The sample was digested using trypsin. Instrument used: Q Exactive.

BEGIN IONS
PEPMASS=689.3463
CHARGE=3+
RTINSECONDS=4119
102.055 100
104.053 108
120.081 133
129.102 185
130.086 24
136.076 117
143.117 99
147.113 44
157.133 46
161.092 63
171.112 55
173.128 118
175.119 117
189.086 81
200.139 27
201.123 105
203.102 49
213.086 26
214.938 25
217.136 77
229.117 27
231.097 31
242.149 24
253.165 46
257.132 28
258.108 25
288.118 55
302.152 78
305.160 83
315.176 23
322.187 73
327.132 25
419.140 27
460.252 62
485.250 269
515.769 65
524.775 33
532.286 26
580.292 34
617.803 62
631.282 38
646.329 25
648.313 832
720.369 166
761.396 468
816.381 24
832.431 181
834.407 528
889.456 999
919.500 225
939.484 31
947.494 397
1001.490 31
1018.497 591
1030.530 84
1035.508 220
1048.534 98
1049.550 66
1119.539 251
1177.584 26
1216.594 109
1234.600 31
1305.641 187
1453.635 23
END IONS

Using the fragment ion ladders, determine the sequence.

The precursor ion (m/z 689.3463, charge 3+) has a neutral mass of 2065.017 Da.

Reading from the C-terminal end, the y series starts at water plus a proton (19.018):
y1 175.119: +156.101 = R
y2 322.187: +147.068 = F
y3 485.250: +163.063 = Y
y4 648.313: +163.063 = Y
y5 761.396: +113.083 = L/I
y6 832.431: +71.035 = A
y7 889.456: +57.025 = G
y8 1018.497: +129.041 = E
y9 1119.539: +101.042 = T
From the last y ion up to MH+: 946.49 = a gap that this step does not resolve

The b series goes from the N-terminus, and its starting value is a proton (1.007):
b2 189.086: +188.079 = a gap consistent with G + M, or S + T
b ion 720.369: +531.283 = a gap that this step does not resolve
b ion 834.407: +114.038 = N
b ion 947.494: +113.087 = L/I
b ion 1048.534: +101.040 = T
b ion 1177.584: +129.050 = E
b ion 1234.600: +57.016 = G
b ion 1305.641: +71.041 = A

Sequence with mass gaps: [188.079 Da][531.283 Da]NLTEGALYYFR. L is written for L/I.

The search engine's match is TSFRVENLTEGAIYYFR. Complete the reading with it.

- TS: calculated 188.080, observed 188.079
- FRVE: calculated 531.281, observed 531.283
The peptide's calculated mass is 2065.027 Da.

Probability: 99%
Peak labels:
mz,ion
102.06,imm(E)
120.08,imm(F)
136.08,imm(Y)
161.09,a2+
175.12,y1+
189.09,b2+
201.12,int VE-CO
203.10,int TE-CO
213.09,int TE-H2O
229.12,int VE
231.10,int TE
242.15,int GAI
258.11,int EGA
288.12,int TEG
305.16,y2-NH3+
322.19,y2+
327.13,int YY
485.25,y3+
515.77,b9-H2O++
524.78,b9++
532.29,int FRVE
580.29,b10-H2O++
617.80,b11++
631.28,y4-NH3+
648.31,y4+
720.37,b6+
761.40,y5+
832.43,y6+
834.41,b7+
889.46,y7+
919.50,a8+
939.48,y15++
947.49,b8+
1018.50,y8+
1030.53,b9-H2O+
1048.53,b9+
1119.54,y9+
1177.58,b10+
1216.59,b11-H2O+
1234.60,b11+
1305.64,b12+